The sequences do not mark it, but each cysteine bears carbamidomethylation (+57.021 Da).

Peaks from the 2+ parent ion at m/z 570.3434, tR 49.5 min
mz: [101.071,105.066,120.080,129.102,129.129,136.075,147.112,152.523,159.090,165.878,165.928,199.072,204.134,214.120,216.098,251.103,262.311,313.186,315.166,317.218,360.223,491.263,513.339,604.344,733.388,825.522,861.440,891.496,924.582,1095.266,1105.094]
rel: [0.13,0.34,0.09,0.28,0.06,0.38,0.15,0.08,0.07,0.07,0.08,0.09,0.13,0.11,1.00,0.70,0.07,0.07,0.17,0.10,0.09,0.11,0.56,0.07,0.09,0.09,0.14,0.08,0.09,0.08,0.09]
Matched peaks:
  101.071 imm Q
  129.102 y1-H2O
  147.112 y1
  199.072 b2-NH3
  204.134 y2
  214.120 int(VN)
  216.098 b2
  313.186 int(VVN)
  315.166 b3
  317.218 y3
  513.339 y5
  825.522 y8
  924.582 y9
Call: SQVVNVPVIGK
Probability: 99%
Mods: none; Molecular formula: C51H90N14O15; Cleavages seen: 6 of 10; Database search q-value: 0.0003; Source protein: LexA repressor (lexA, A0AAP4DIZ2); Taxon: Bacillus amyloliquefaciens; Observed mass: 1138.672 Da

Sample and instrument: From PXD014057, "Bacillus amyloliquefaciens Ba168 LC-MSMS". The origin of the sample is Bacillus amyloliquefaciens. The sample: strain: Ba168 (CGMCC 6462); material: culture supernatant proteins; medium: inorganic nitrogen medium (glucose, ammonium sulfate); time: 72 h; extract: ammonium sulfate precipitate, tryptic digest. Enzymatic digestion was performed using trypsin. The data come from Q Exactive.